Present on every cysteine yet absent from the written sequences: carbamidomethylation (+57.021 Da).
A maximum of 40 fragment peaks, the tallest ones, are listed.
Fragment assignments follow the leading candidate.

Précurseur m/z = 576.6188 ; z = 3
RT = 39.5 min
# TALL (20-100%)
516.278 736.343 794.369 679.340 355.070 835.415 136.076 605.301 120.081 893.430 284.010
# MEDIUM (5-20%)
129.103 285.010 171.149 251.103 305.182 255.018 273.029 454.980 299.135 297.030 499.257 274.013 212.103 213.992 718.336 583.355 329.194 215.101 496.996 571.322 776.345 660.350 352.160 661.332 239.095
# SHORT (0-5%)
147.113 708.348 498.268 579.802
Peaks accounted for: y1 at 147.113, y3 at 305.182, y5 at 516.278, y6 at 679.340, y7 at 794.369, y8 at 893.430, b7 at 605.301, b8 at 736.343, b9 at 835.415, y1-H2O at 129.103, y5-H2O at 498.268, y5-NH3 at 499.257, y6-H2O at 661.332, b3-H2O++ at 120.081, b8-H2O at 718.336, a8 at 708.348, int. PN at 212.103, int. VD at 215.101, int. PNS at 299.135, imm(Y) at 136.076
Matches:
  KAGFSGGMVVDYPNSAK (99%)
Chemical formula: C76H118N20O24S | Protein match: 18S rRNA (guanine-N(7))-methyltransferase (BUD23, O43709) | Protein positions: 180-196 | Taxon: Homo sapiens | Order not fixed by the main ion series: K1-G7, P13-N14, S15-A16

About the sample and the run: Taxonomy: Homo sapiens. Precursor fragmentation: HCD.